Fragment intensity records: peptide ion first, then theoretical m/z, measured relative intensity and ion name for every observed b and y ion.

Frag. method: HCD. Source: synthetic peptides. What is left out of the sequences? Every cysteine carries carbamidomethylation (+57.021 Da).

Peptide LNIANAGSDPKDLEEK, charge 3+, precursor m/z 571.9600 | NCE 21
147.113 2 y1
228.134 67 b2
276.155 4 y2
341.218 17 b3
405.198 1 y3
412.255 4 b4
429.732 25 y7++
518.282 2 y4
526.298 1 b5
530.761 1 y9++
559.272 13 y10++
594.791 10 y11++
597.336 1 b6
633.309 1 y5
651.812 42 y12++
687.331 99 y13++
719.862 2 b14++
743.873 100 y14++
800.894 31 y15++
856.416 4 b9
858.457 4 y7

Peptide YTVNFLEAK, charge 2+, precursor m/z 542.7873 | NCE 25
147.113 8 y1
218.150 15 y2
265.118 49 b2
347.193 9 y3
410.732 5 y7++
460.277 8 y4
478.230 3 b4
607.345 17 y5
625.298 3 b5
721.388 56 y6
738.382 2 b6
820.456 100 y7
867.425 2 b7
921.504 37 y8

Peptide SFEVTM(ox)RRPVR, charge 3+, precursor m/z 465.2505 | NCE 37
175.119 80 y1
186.124 3 y3++
235.108 100 b2
264.174 20 y4++
274.187 13 y2
342.225 19 y5++
364.150 39 b3
371.240 67 y3
415.743 6 y6++
463.219 4 b4
466.266 16 y7++
512.256 2 b8++
515.801 7 y8++
580.322 14 y9++
653.856 2 y10++
830.478 11 y6